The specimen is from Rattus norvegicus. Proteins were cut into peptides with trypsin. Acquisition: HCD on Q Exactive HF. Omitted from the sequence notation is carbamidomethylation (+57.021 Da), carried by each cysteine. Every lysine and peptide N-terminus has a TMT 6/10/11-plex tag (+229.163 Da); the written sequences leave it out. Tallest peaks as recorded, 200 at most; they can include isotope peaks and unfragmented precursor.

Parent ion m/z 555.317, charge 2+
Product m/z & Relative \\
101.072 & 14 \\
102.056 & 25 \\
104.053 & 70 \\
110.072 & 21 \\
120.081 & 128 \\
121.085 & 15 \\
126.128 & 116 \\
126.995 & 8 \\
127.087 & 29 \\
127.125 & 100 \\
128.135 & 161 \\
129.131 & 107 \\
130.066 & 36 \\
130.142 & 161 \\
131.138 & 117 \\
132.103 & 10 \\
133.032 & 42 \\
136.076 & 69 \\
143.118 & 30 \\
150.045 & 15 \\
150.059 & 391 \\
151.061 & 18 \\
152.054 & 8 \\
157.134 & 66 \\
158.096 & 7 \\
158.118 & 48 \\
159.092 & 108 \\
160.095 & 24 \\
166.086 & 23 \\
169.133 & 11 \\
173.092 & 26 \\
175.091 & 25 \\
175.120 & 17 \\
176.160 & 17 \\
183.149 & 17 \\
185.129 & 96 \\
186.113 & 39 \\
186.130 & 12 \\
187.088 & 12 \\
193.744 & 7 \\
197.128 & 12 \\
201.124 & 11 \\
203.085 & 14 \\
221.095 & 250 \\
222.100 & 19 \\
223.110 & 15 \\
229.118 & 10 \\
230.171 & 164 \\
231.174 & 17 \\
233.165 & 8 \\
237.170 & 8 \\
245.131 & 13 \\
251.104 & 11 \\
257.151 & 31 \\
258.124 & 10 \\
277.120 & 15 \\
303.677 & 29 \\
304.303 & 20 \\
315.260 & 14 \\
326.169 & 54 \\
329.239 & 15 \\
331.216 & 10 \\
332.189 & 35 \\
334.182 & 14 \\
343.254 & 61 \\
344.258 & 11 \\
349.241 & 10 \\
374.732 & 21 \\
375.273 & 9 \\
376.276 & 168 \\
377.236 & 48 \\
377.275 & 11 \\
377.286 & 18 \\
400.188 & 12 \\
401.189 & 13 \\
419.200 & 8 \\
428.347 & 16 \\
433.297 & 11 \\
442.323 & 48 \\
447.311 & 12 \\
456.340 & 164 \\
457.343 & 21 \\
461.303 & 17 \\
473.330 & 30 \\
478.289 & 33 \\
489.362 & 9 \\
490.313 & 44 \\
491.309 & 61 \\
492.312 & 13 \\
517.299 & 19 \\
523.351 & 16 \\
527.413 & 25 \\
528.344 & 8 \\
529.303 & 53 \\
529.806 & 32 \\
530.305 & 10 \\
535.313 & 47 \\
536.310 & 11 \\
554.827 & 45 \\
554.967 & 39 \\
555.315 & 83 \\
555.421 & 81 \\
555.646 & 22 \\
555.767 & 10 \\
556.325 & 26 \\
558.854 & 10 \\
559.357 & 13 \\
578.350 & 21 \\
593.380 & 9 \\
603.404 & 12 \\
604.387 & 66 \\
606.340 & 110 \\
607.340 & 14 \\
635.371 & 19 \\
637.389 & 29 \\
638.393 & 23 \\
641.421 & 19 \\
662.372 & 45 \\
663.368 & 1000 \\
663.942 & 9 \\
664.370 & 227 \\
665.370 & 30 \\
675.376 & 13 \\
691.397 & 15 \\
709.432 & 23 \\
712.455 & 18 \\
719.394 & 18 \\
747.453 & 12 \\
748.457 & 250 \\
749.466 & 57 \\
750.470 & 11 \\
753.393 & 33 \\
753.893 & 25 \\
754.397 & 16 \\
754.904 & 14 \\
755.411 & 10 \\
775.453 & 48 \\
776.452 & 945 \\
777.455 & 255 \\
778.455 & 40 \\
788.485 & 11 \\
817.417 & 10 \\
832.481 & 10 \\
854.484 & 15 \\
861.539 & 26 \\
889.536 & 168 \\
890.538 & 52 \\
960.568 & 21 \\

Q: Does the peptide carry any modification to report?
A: No reportable modification.

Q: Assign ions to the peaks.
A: 104.05 -> immonium M | 120.08 -> immonium F | 121.09 -> immonium F M+1 | 126.13 -> reporter | 127.13 -> reporter | 128.14 -> reporter | 129.13 -> reporter | 130.14 -> reporter | 131.14 -> reporter | 150.06 -> y1 | 151.06 -> y1 M+1 | 157.13 -> int. LA-28 | 185.13 -> int. LA | 186.13 -> int. LA M+1 | 203.09 -> y2-18 | 221.10 -> y2 | 222.10 -> y2 M+1 | 230.17 -> tag ion | 231.17 -> tag ion M+1 | 334.18 -> y3 | 349.24 -> a1 | 377.24 -> b1 | 478.29 -> b2 | 517.30 -> b3-18 | 535.31 -> b3 | 555.32 -> precursor^2+ | 578.35 -> a4 | 606.34 -> b4 | 607.34 -> b4 M+1 | 635.37 -> a5 | 663.37 -> b5 | 664.37 -> b5 M+1 | 665.37 -> b5 M+2 | 748.46 -> a6 | 749.47 -> a6 M+1 | 750.47 -> a6 M+2 | 776.45 -> b6 | 777.46 -> b6 M+1 | 778.46 -> b6 M+2 | 861.54 -> a7 | 889.54 -> b7 | 890.54 -> b7 M+1 | 960.57 -> b8

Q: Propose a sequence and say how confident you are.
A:
#1 FTGAGILAM | near certain

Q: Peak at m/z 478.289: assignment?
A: The annotation at m/z 478.289 is b2, which stands for the first 2 residues (FT), charge 1+.

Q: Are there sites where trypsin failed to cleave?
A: No, none.

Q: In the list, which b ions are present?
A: b1, b2, b3, b4, b5, b6, b7 and b8.